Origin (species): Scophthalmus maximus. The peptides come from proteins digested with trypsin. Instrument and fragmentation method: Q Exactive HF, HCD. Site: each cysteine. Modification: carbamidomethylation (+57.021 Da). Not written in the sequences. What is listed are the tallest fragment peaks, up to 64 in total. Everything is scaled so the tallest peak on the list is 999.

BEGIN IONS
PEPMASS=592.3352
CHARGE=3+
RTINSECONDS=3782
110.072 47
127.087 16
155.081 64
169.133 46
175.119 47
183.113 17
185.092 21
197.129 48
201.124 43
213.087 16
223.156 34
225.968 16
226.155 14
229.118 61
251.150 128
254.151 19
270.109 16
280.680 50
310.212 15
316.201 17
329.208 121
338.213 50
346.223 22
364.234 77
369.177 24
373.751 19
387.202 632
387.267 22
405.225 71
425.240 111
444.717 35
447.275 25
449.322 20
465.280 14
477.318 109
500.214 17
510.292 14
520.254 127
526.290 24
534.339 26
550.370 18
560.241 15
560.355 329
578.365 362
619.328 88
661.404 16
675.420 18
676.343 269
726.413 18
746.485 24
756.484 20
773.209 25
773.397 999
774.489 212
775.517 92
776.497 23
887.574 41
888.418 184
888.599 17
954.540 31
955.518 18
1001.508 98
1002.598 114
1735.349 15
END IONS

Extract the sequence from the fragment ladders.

The precursor m/z of 592.3352 at charge 3+ translates to a neutral mass of 1773.984 Da.

y ions in order from the C-terminus, measured from water plus a proton (19.018):
y1 175.119: +156.101 = R
y3 405.225: +230.106 = perhaps E + T, or M + V (order unknown)
y4 520.254: +115.029 = D
y5 619.328: +99.074 = V
y6 676.343: +57.015 = G
y7 773.397: +97.054 = P
y8 888.418: +115.021 = D
y9 1001.508: +113.090 = L/I
Step from the last y ion to MH+: 773.48 = an unread stretch

b series, N-terminal end first, starting from the mass of a proton (1.007):
b2 251.150: +250.143 = perhaps H + L/I (order unknown)
b3 364.234: +113.084 = L/I
b4 477.318: +113.084 = L/I
b5 578.365: +101.047 = T
b6 675.420: +97.055 = P
b7 774.489: +99.069 = V
b8 887.574: +113.085 = L/I
b9 1002.598: +115.024 = D

The steps fix [250.143 Da]LLTPVLDPGVD[230.106 Da]R, where a mass stands for residues that they leave open. L = Leu or Ile.

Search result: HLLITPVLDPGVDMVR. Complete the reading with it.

HL weighs 250.143, for the gap of 250.143.
MV weighs 230.109, for the gap of 230.106.
Total: 1773.981 Da calculated, 1773.984 Da from the precursor.

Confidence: 99%
Annotated peaks: 773.397 -> y7, 387.202 -> y7^2+, 578.365 -> b5, 560.355 -> b5-H2O, 676.343 -> y6, 774.489 -> b7, 888.418 -> y8, 251.150 -> b2, 520.254 -> y4, 329.208 -> b6-H2O^2+, 1002.598 -> b9, 425.240 -> int(PVLD), 477.318 -> b4, 1001.508 -> y9, 619.328 -> y5, 364.234 -> b3, 405.225 -> y3, 155.081 -> int(PG), 229.118 -> int(LD), 280.680 -> b5-H2O^2+, 338.213 -> b6^2+, 197.129 -> int(PV), 110.072 -> imm. H, 175.119 -> y1, 169.133 -> int(PV-CO), 201.124 -> int(LD-CO), 887.574 -> b8, 444.717 -> y8^2+, 223.156 -> a2, 369.177 -> int(DPGV), 346.223 -> b3-H2O, 185.092 -> int(DP-CO), 449.322 -> a4, 254.151 -> int(PGV), 675.420 -> b6, 550.370 -> a5, 500.214 -> int(PGVDM), 270.109 -> int(DPG), 213.087 -> int(DP), 127.087 -> int(PG-CO), 310.212 -> int(PVL)